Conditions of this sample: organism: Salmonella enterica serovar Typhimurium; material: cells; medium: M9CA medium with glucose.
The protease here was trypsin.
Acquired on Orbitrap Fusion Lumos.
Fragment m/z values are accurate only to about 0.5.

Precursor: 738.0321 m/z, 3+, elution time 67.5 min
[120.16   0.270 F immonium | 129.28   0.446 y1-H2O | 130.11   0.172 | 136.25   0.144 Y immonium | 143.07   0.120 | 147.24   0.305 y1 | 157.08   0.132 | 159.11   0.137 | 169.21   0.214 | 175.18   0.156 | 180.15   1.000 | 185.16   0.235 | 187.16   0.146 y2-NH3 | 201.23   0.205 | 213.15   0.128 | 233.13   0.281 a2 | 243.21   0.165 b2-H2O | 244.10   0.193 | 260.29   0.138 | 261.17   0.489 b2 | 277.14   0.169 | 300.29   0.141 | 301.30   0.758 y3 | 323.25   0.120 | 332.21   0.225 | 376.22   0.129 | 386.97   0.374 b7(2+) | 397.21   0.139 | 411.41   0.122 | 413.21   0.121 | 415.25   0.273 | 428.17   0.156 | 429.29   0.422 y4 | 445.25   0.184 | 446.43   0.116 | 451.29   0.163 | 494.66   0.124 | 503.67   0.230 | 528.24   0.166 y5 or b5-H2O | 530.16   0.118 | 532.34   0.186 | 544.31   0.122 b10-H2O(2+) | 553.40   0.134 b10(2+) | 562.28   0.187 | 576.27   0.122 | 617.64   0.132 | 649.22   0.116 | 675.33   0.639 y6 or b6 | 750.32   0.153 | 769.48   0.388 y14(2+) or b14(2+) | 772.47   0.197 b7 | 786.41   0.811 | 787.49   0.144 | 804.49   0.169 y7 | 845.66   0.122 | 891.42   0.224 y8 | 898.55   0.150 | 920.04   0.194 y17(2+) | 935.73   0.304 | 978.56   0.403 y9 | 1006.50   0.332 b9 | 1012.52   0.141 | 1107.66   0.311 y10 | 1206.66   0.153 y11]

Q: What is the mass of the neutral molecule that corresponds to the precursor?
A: 2211.074 Da; that is (m/z − 1.00728) times 3.

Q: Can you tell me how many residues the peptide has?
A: 20 amino acid residues.

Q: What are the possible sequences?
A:
1) IM[Oxidation]LDGEPYAVESSEFVKPGK - firm, 99%

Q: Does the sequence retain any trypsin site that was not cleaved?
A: No missed cleavages.